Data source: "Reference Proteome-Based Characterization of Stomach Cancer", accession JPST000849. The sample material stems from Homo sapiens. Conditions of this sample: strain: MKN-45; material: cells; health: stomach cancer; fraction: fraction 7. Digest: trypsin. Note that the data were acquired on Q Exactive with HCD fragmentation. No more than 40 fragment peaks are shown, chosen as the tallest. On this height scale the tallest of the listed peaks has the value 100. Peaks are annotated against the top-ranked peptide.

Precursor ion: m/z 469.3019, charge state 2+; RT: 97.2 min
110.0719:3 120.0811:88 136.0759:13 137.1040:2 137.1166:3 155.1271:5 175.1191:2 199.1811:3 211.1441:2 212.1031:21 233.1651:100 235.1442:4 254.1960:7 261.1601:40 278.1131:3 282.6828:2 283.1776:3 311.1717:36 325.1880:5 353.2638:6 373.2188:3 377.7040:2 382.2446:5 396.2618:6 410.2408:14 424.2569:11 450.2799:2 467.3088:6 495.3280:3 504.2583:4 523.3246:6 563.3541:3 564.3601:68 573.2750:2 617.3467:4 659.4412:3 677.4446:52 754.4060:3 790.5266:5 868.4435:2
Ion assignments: 155.1271 (y(1)+ +K(+8)) | 254.1960 (y(2)+ +V) | 353.2638 (y(3)+ +V) | 467.3088 (y(4)+ +N) | 564.3601 (y(5)+ +P) | 282.6828 (y(5)++) | 677.4446 (y(6)+ +I) | 790.5266 (y(7)+ +I) | 261.1601 (b(2)+ +FI) | 137.1166 (y(1)-H2O+) | 450.2799 (y(4)-NH3+) | 233.1651 (a(2)+) | 211.1441 (int. IP) | 212.1031 (int. PN) | 311.1717 (int. PNV) | 325.1880 (int. IPN) | 410.2408 (int. PNVV) | 424.2569 (int. IPNV) | 120.0811 (imm. F)
Best candidate: FIIPNVVK(+8)
Probability correct: 99%
Molecular formula: C40[13C]6H76N8[15N]2O10 | Precursor mass error: +0.5 ppm | Bond coverage: 7 of 7 | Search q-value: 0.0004 | From protein: L-lactate dehydrogenase A chain (LDHA, P00338) | Protein positions: 119-126 | Taxon: Homo sapiens | Precursor neutral mass: 936.589 Da